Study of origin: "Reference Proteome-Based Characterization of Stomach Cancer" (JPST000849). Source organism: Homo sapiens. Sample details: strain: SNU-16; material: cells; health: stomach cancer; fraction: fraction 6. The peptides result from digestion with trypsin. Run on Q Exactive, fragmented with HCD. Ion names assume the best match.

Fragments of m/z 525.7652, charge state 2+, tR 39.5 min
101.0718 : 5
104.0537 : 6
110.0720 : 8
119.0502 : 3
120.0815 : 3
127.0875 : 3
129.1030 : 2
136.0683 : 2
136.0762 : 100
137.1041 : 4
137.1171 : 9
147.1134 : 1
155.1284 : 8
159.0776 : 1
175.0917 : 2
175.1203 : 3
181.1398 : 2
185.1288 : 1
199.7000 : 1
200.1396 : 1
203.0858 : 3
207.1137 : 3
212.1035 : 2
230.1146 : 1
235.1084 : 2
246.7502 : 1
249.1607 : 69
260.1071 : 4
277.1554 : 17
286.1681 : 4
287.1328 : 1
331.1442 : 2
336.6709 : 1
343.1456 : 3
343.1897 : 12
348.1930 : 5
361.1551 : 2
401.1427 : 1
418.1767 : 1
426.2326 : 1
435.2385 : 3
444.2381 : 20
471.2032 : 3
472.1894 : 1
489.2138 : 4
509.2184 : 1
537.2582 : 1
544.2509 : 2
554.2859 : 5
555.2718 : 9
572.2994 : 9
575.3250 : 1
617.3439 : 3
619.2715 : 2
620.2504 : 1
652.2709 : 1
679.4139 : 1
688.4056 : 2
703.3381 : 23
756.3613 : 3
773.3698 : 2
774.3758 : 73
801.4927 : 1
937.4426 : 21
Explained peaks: 155.1284 y1 +K(+8) | 286.1681 y2 +M | 343.1897 y3 +G | 444.2381 y4 +T | 572.2994 y5 +Q | 703.3381 y6 +M | 774.3758 y7 +A | 937.4426 y8 +Y | 277.1554 b2 +LY | 348.1930 b3 +A | 137.1171 y1-H2O | 554.2859 y5-H2O | 555.2718 y5-NH3 | 756.3613 y7-H2O | 249.1607 a2 | 159.0776 int. TG | 175.0917 int. AM-CO | 203.0858 int. AM | 207.1137 int. YA-CO | 212.1035 int. QT-H2O | 230.1146 int. QT | 235.1084 int. YA | 260.1071 int. MQ | 331.1442 int. AMQ | 343.1456 int. MQT-H2O | 361.1551 int. MQT | 418.1767 int. MQTG | 101.0718 Imm-Q | 104.0537 Imm-M | 136.0762 Imm-Y
Interpretation: LYAMQTGMK(+8)
Confidence: 99%
Not ruled out: none
Modifications: a heavy SILAC label on K9
Molecular formula: C39[13C]6H75N9[15N]2O13S2
Calculated mass: 1049.5129 Da
Intensity explained: 86%
Bond coverage: 8 of 8
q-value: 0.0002
From protein: Vacuolar protein sorting-associated protein VTA1 homolog (VTA1, Q9NP79)
Protein positions: 40-48
Observed mass: 1049.516 Da
Residues the ladder does not order: none